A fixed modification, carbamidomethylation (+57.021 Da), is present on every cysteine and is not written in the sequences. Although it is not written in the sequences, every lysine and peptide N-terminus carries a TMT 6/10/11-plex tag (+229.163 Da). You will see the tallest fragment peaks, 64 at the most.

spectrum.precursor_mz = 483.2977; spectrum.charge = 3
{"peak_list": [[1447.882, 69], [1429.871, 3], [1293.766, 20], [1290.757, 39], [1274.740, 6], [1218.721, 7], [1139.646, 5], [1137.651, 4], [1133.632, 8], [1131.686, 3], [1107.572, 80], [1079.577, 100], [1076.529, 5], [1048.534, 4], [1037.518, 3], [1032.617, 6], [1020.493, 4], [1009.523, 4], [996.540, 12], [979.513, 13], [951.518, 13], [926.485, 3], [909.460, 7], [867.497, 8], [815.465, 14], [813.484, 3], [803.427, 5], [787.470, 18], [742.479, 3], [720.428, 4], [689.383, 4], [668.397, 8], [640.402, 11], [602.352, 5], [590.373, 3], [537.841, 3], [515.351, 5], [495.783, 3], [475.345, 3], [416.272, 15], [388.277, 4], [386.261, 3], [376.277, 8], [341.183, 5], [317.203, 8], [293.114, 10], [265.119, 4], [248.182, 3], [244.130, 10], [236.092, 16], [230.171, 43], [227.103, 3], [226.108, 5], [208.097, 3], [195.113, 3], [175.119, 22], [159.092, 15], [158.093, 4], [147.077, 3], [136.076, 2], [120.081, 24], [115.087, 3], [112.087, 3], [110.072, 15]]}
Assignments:
m/z 1447.882: p
m/z 230.171: cleaved tag
m/z 175.119: y1
m/z 159.092: immonium W
m/z 416.272: b2
m/z 317.203: b1
m/z 1032.617: y6
m/z 803.427: b5
m/z 602.352: b3
m/z 515.351: y2-17
m/z 689.383: b4
m/z 388.277: a2
m/z 158.093: y1-17
m/z 742.479: y4-17
m/z 1131.686: y7
m/z 112.087: immonium R-17
Best hit: SVWSNLKR
Estimated confidence: very likely, 90%
Modified residues: only the fixed ones; Theoretical neutral mass: 1446.8713 Da; Error: -0.0 ppm; Share of listed intensity explained: 29%; Cleavages seen: 6 of 7; From protein: Small ribosomal subunit protein uS5m (MRPS5, P82675); Species: Homo sapiens; Order not fixed by the main ion series: L6-K7

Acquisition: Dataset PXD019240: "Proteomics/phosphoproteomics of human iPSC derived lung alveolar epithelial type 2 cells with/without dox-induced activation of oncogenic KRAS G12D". The sample comes from Homo sapiens. Conditions of this sample: strain: iPSC line with NKX2-1 GFP and SFTPC tdTomato reporters; material: iPSC-derived alveolar epithelial type 2 cells; genotype: doxycycline-inducible KRAS G12D in AAVS1; extract: whole proteome; tmt mix: doxycycline vs vehicle. The digesting enzyme was trypsin. Instrument for these spectra: Q Exactive HF-X. Note that fragments of known charge are reported as if singly charged.